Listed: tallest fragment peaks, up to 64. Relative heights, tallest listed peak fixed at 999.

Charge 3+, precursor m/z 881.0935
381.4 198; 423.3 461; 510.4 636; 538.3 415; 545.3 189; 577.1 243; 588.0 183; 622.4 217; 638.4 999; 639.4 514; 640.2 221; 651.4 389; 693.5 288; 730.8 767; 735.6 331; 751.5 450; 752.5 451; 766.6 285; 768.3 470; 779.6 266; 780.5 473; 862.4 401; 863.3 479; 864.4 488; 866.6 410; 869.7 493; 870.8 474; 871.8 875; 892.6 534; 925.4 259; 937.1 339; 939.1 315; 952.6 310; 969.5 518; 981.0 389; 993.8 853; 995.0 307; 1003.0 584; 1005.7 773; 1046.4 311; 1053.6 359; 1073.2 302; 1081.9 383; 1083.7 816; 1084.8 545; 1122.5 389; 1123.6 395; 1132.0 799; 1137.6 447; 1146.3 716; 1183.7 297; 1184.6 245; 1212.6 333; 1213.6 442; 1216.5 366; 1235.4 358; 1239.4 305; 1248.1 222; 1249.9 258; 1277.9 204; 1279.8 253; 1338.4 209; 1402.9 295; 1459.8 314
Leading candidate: [Carbamidomethyl]-FFEGPVTGIFSGYVNSMLQEYAK [moderate]
Fragment annotation: 638.4: y_5; 1083.7: y_9; 1005.7: b_9; 730.8: b_13 2+; 510.4: y_4; 1084.8: y_9 M+1; 892.6: b_8; 969.5: y_8; 639.4: y_5 M+1; 751.5: y_6; 538.3: b_4; 1212.6: b_21 2+; 1459.8: b_13; 1402.9: y_12; 577.1: b_10 2+; 1248.1: b_22 2+; 381.4: y_3

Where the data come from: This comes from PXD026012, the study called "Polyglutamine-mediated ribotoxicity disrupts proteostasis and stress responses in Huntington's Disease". Organisms in this study: Homo sapiens and Mus musculus. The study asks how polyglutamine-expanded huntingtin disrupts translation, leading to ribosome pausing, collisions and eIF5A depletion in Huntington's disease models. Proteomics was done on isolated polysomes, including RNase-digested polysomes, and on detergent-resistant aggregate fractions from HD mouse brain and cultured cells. Polysome or detergent-resistant aggregate proteins precipitated with methanol-chloroform, reduced, alkylated and trypsin digested in urea. Peptides were separated by nanoLC on a C18 EASY-Spray column and analysed by data-dependent MS/MS on a Q Exactive Plus or Orbitrap Elite. The sample: method: CID, ion trap MS/MS peak list (MaxQuant). Proteins were proteolysed with trypsin. MS2 resolution: low (0.5 m/z tolerance).